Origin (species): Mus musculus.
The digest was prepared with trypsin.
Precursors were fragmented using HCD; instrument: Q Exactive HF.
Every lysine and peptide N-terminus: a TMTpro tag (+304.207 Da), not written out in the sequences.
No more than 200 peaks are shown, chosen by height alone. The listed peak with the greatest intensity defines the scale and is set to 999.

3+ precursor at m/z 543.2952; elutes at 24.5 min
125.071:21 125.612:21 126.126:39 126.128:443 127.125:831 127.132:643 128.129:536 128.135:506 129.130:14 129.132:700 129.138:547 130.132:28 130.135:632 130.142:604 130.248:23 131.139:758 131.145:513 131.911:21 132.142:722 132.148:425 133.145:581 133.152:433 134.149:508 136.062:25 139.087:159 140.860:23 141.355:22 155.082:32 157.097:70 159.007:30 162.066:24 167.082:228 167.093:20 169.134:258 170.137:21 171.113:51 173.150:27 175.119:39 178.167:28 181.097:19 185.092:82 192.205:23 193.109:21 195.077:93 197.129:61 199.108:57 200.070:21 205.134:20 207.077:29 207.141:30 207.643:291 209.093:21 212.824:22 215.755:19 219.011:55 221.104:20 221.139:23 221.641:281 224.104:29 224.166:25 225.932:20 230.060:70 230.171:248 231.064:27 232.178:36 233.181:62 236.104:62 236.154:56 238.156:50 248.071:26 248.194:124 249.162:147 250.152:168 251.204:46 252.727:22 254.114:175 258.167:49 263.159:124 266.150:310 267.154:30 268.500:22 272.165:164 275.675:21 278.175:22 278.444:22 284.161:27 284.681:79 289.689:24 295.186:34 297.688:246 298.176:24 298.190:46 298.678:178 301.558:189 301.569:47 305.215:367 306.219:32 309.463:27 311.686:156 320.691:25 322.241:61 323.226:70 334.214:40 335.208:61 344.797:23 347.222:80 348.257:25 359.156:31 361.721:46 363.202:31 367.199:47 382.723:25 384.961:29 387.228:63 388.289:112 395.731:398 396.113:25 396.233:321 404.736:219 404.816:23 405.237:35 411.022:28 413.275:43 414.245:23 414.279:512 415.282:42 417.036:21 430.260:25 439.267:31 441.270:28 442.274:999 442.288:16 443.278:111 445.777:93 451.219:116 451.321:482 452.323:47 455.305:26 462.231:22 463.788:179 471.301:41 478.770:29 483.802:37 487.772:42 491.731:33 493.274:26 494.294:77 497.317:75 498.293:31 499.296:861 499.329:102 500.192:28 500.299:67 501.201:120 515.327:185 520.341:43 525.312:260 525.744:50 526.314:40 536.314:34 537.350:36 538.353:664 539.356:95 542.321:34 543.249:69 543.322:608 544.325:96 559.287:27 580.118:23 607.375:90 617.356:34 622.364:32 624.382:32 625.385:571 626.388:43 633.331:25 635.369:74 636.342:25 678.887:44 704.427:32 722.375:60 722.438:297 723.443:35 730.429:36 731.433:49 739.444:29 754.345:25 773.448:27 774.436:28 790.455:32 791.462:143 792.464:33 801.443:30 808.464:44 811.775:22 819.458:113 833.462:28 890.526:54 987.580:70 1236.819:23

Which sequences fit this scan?
HTPVS[+79.9663]PSSK [very high]

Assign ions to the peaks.
| m/z | ion |
|---|---|
| 126.126 | reporter |
| 126.128 | reporter |
| 127.125 | reporter |
| 127.132 | reporter |
| 128.129 | reporter |
| 128.135 | reporter |
| 129.130 | reporter |
| 129.132 | reporter |
| 129.138 | reporter |
| 130.132 | reporter |
| 130.135 | reporter |
| 130.142 | reporter |
| 131.139 | reporter |
| 131.145 | reporter |
| 132.142 | reporter |
| 132.148 | reporter |
| 133.145 | reporter |
| 133.152 | reporter |
| 134.149 | reporter |
| 157.097 | int PS-CO |
| 167.082 | int PS-H2O |
| 169.134 | int PV-CO |
| 170.137 | int PV-CO+i |
| 171.113 | int TP-CO |
| 181.097 | int TP-H2O |
| 185.092 | int PS |
| 197.129 | int PV |
| 199.108 | int TP |
| 221.641 | b1^2 |
| 263.159 | b2-H2O^2 |
| 272.165 | b2^2 |
| 298.176 | int TPV |
| 305.215 | tag ion |
| 306.219 | tag ion+i |
| 311.686 | b3-H2O^2 |
| 320.691 | b3^2 |
| 361.721 | y4^2 |
| 404.736 | b5-H3PO4^2 |
| 405.237 | b5-H3PO4^2+i |
| 414.279 | a1 |
| 415.282 | a1+i |
| 442.274 | b1 |
| 443.278 | b1+i |
| 451.321 | y1 |
| 452.323 | y1+i |
| 494.294 | y7-H3PO4^2 |
| 515.327 | a2 |
| 520.341 | y2-H2O |
| 525.312 | b2-H2O |
| 526.314 | b2-H2O+i |
| 538.353 | y2 |
| 539.356 | y2+i |
| 607.375 | y3-H2O |
| 622.364 | b3-H2O |
| 625.385 | y3 |
| 626.388 | y3+i |
| 704.427 | y4-H2O |
| 722.438 | y4 |
| 723.443 | y4+i |
| 739.444 | b4 |
| 791.462 | y5-H3PO4 |
| 792.464 | y5-H3PO4+i |
| 808.464 | b5-H3PO4 |
| 890.526 | y6-H3PO4 |
| 987.580 | y7-H3PO4 |